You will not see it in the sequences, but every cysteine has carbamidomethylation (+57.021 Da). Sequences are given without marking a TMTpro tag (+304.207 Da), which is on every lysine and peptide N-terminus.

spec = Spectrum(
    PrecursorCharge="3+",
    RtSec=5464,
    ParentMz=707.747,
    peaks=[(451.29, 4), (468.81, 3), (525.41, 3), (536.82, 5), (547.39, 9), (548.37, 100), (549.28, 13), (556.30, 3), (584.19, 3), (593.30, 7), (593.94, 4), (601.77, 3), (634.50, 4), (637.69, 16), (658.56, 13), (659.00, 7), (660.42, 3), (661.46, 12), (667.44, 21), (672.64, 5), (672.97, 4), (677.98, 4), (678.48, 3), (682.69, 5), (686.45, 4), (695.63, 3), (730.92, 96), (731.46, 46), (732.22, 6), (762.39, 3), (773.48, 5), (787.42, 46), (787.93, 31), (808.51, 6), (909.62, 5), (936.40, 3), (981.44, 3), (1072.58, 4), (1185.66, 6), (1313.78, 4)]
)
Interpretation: LLSYQYLQM[Oxidation]LPK, confident
Modified residues: oxidation on M9
Explained intensity: 60%
Bond coverage: 7 of 11
Measured neutral mass: 2120.219 Da
Order not fixed by the main ion series: L1-Q5
Peak assignments:
451.29,y1
468.81,y5++
525.41,y6++
536.82,b6++
548.37,y2
549.28,y2 isotope
593.30,b7++
661.46,y3
730.92,b9++
787.42,b10++
808.51,y4
909.62,b5
1072.58,b6
1185.66,b7
1313.78,b8

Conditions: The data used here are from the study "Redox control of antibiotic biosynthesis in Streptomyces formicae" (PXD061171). Source species: Streptomyces formicae. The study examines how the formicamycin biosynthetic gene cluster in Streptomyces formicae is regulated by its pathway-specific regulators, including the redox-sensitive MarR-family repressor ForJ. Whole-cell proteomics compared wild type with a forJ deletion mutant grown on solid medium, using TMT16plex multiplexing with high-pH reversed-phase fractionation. Conditions of this sample: material: whole-cell biomass; medium: SFM agar; time: 5 days growth. Protein cleavage by trypsin. For these measurements the instrument was Orbitrap Eclipse and fragmentation was done by CID. Fragment m/z values are accurate only to about 0.5.